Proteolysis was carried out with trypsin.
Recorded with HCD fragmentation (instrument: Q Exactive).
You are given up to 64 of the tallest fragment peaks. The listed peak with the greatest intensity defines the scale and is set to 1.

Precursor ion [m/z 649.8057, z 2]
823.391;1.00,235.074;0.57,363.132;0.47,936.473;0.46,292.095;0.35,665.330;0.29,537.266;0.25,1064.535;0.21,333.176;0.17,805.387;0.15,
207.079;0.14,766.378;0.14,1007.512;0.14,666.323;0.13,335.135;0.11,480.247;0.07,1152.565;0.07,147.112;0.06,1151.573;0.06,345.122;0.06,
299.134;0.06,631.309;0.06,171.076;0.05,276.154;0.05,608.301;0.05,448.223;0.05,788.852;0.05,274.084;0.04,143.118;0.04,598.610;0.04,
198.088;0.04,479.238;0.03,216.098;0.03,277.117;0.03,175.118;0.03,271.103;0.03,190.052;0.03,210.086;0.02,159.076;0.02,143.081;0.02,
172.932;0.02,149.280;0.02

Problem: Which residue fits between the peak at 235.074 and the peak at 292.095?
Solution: The gap is 57.021, which matches glycine (G), residue mass 57.021.

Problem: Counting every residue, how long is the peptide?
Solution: 14 amino acid residues.

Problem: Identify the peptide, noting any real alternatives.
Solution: M[+15.9949]SGAIGTGAGFADK
Certainty: 0.99

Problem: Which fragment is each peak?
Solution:
ion	m/z
y1	147.11
GT internal	159.08
b2-CH4SO	171.08
SGA-H2O internal	198.09
a2	207.08
SGA internal	216.10
b2	235.07
b3-H2O	274.08
b3	292.10
b4-CH4SO	299.13
y3	333.18
a4	335.14
b4-H2O	345.12
b4	363.13
y4	480.25
y5	537.27
y6	608.30
y7	665.33
y8	766.38
y9-H2O	805.39
y9	823.39
y10	936.47
y11	1007.51
y12	1064.54
y13	1151.57

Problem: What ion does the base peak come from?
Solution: The peak at m/z 823.391 is y9: the last 9 residues (GTGAGFADK), charge 1+.